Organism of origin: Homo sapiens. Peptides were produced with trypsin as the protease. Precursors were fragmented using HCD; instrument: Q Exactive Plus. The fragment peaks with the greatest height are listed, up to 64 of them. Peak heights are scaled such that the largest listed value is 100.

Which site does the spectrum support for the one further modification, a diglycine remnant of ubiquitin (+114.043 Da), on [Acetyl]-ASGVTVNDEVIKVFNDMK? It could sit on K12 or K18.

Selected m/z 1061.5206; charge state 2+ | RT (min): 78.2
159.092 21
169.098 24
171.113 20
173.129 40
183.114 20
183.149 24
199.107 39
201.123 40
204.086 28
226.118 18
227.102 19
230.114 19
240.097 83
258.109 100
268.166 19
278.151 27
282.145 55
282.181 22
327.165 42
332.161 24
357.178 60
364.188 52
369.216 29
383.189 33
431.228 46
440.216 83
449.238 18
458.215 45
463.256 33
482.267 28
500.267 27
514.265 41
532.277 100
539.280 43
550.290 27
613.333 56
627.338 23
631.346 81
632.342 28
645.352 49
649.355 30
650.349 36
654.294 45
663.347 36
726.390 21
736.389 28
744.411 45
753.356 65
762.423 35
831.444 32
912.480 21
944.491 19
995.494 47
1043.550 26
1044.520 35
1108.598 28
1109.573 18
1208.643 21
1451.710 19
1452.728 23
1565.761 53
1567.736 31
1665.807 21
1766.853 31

The peptide is [Acetyl]-ASGVTVNDEVIK[GG]VFNDMK, with the modification on K12. y2 at 278.151, y5 at 654.294 and y6 at 753.356 will fit K12 but will not fit K18.

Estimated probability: 0.90
Peak identities:
278.15  y2
654.29  y5
753.36  y6
995.49  y7
1108.60  y8
1451.71  y11
1565.76  y12
258.11  b3
357.18  b4
240.10  b3-H2O
440.22  b5-H2O
539.28  b6-H2O
230.11  a3